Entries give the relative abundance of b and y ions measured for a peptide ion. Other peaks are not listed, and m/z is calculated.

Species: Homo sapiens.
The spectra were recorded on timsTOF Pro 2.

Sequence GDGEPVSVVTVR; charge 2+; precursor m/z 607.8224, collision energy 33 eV
359.1198:4636 "b4"
375.2350:3010 "y3"
474.3035:3599 "y4"
555.2409:3357 "b6"
573.3719:2803 "y5"
660.4039:8340 "y6"
741.3414:3667 "b8"
759.4723:3357 "y7"
856.5251:10000 "y8"
985.5677:450 "y9"
1042.5891:3010 "y10"

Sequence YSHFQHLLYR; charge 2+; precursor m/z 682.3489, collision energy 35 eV
388.1616:9604 "b3"
535.2300:3701 "b4"
564.3504:5195 "y4"
663.2885:4253 "b5"
701.4093:7954 "y5"
829.4679:10000 "y6"
913.4315:6533 "b7"
976.5363:6929 "y7"

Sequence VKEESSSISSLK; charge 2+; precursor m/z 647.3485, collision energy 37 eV
357.2133:2637 "b3"
434.2609:3569 "y4"
486.2558:2637 "b4"
573.2878:3345 "b5"
634.3770:2798 "y6"
721.4091:3472 "y7"
747.3519:1543 "b7"
808.4411:1897 "y8"
937.4836:2507 "y9"
947.4680:2122 "b9"
1066.5262:10000 "y10"

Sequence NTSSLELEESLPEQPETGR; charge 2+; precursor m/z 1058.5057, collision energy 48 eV
559.2834:5273 "y5"
687.3420:3853 "y6"
816.3846:2202 "y7"
874.4152:4036 "b8"
913.4374:10000 "y8"
1003.4578:2064 "b9"
1026.5215:2661 "y9"
1090.4899:413 "b10"
1113.5535:2247 "y10"
1242.5961:2432 "y11"
1484.7228:4771 "y13"
1613.7654:2477 "y14"

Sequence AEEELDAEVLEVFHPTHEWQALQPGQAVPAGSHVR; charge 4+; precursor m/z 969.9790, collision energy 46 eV
330.1296:3403 "b3"
362.1985:4038 "y7^2"
411.2463:1899 "y3"
411.7327:2534 "y8^2"
459.1722:2690 "b4"
555.2997:4802 "y5"
572.2562:1504 "b5"
588.3176:3984 "y12^2"
626.3369:2717 "y6"
687.2832:2981 "b6"
723.3896:10000 "y7"
758.3203:2006 "b7"
806.3805:2428 "b14^2"
822.4581:2031 "y8"
887.3629:1504 "b8"
893.4952:2454 "y9"
973.9601:2612 "b17^2"
1078.5752:660 "y11"
1175.6279:2322 "y12"
1231.0690:2401 "b21^2"
1275.6411:1425 "y23^2"
1351.6403:1820 "b23^2"
1577.7594:3113 "b28^2"
1611.7537:4302 "b14"
1615.8663:1820 "y16"

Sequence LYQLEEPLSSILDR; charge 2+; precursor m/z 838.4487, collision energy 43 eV
405.2133:10000 "b3"
518.2973:3701 "b4"
603.3461:6104 "y5"
647.3399:3181 "b5"
690.3781:6558 "y6"
900.5149:6431 "y8"
1029.5575:6948 "y9"
1158.6001:3960 "y10"
1399.7427:1753 "y12"

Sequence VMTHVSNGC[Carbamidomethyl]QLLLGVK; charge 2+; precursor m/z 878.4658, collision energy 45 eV
416.2867:5337 "y4"
469.2228:7368 "b4"
568.2912:9097 "b5"
642.4549:10000 "y6"
770.5134:3608 "y7"
986.4183:4661 "b9"
1114.4768:5791 "b10"
1188.6405:5264 "y11"
1287.7090:2781 "y12"

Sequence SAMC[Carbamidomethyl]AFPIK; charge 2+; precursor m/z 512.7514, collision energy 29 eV
357.2496:2656 "y3"
504.3181:5366 "y4"
521.1847:3438 "b5"
575.3552:3386 "y5"
735.3858:10000 "y6"
866.4263:3281 "y7"

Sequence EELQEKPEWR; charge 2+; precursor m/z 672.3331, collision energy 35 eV
372.1765:9536 "b3"
587.2936:4497 "y4"
629.2777:8140 "b5"
715.3886:4729 "y5"
844.4312:10000 "y6"
972.4897:8140 "y7"
983.4680:6514 "b8"

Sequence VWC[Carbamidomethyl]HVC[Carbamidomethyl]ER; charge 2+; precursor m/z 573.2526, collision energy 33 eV
286.1550:1219 "b2"
304.1616:1686 "y2"
446.1856:1025 "b3"
464.1922:1720 "y3"
563.2606:3145 "y4"
583.2446:786 "b4"
700.3195:9863 "y5"
842.3436:843 "b6"
860.3502:10000 "y6"
1046.4294:900 "y7"

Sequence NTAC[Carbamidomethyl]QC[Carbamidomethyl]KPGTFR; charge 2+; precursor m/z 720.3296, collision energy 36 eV
577.3093:10000 "y5"
705.4042:8750 "y6"
863.3499:4412 "b7"
865.4349:7427 "y7"
993.4935:5220 "y8"
1153.5242:5957 "y9"
1224.5613:6689 "y10"

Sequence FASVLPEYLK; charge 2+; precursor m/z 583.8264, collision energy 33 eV
219.1128:7549 "b2"
423.2602:1768 "y3"
552.3028:3013 "y4"
649.3555:10000 "y5"
762.4396:3774 "y6"
861.5081:1727 "y7"
948.5400:3694 "y8"
1019.5771:5464 "y9"